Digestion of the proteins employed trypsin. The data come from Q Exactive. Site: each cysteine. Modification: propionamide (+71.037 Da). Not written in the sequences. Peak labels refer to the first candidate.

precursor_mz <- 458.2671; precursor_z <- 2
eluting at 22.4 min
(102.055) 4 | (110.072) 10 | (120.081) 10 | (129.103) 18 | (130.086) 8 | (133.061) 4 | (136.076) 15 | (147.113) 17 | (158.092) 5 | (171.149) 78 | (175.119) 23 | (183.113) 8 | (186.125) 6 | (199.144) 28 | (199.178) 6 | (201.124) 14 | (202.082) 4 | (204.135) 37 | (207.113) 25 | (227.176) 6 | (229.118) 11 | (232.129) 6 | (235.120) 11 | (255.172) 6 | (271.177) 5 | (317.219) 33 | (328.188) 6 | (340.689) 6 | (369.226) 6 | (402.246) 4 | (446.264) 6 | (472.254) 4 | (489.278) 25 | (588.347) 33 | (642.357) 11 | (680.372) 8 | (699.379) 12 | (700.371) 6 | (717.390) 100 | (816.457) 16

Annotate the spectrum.
175.119: y1 +R
402.246: y3 +NL
489.278: y4 +S
588.347: y5 +V
717.390: y6 +E
816.457: y7 +V
199.144: b2 +VV
328.188: b3 +E
158.092: y1-NH3
271.177: y2-NH3
472.254: y4-NH3
699.379: y6-H2O
171.149: a2
201.124: internal VE-CO
202.082: internal SN
229.118: internal VE
102.055: imm E

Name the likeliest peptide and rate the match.
VVEVSNLR (0.99)

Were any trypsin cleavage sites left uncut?
Zero.